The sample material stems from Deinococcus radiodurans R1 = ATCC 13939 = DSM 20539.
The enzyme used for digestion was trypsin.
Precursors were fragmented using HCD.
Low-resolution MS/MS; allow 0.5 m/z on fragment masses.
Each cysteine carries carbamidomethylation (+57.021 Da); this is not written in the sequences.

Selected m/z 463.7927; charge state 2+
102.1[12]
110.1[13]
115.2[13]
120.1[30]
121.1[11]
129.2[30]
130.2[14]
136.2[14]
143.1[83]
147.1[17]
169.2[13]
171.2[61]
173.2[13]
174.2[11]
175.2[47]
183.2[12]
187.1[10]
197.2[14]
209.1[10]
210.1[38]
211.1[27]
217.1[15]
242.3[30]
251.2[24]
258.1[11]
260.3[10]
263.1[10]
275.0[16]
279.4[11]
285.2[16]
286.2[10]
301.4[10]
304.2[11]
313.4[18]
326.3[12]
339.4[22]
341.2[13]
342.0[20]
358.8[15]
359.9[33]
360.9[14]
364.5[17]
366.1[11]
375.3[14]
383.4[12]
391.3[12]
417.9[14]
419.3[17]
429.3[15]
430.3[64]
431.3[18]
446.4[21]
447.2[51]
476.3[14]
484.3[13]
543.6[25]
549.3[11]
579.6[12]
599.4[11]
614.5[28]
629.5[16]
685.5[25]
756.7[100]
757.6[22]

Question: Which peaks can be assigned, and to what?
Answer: 175.2 [y1], 430.3 [y4], 543.6 [y5], 614.5 [y6], 685.5 [y7], 756.7 [y8], 171.2 [b2], 242.3 [b3], 313.4 [b4], 143.1 [a2], 285.2 [a4], 431.3 [y4 13C], 757.6 [y8 13C]

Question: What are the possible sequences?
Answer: AVAAALGVVR
Confidence: secure

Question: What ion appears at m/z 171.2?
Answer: The ion observed at m/z 171.2 is b2. It represents the first 2 residues (AV), charge 1+.

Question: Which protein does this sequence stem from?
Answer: Ribosomal RNA small subunit methyltransferase A (rsmA, Q9RU68), residues 283 to 292.